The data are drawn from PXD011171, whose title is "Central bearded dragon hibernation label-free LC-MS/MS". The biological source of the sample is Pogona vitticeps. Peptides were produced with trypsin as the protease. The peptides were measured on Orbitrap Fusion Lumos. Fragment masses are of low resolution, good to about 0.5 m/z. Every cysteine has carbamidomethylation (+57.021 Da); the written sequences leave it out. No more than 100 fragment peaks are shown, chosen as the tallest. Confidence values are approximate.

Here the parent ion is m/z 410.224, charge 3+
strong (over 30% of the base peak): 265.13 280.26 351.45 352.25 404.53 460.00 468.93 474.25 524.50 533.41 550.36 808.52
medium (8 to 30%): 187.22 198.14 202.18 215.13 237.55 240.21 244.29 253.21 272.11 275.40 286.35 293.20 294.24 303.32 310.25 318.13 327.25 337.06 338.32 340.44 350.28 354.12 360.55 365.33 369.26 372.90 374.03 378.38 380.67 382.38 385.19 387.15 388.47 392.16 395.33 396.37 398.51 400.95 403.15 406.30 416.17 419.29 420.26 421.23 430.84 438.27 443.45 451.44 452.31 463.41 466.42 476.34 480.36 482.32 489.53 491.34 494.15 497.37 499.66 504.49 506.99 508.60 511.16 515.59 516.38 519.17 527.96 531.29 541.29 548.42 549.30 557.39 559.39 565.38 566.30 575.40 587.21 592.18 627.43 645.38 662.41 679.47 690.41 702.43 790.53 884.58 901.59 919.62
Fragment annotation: 310.25 y2 +YK, 438.27 y3 +K, 566.30 y4 +Q, 679.47 y5 +L, 340.44 y5++, 808.52 y6 +E, 468.93 y7++ +K, 533.41 y8++ +E, 293.20 b2 +YE, 550.36 b4 +KE, 919.62 b7 +LQK, 265.13 a2, 460.00 b7++ or y7-H2O++, 404.53 prec-H2O+++
Possible identities:
1) YEKELQKYK	almost certain
Modified residues: none | Formula: C57H89N13O17 | Monoisotopic mass: 1227.6499 Da | Share of listed intensity explained: 24% | Bonds covered: 7 of 8 | From protein: ATP synthase subunit d, mitochondrial (ATP5PD, A0A6J0UPL3) | Location: 115-123 | Species: Pogona vitticeps | Measured neutral mass: 1227.650 Da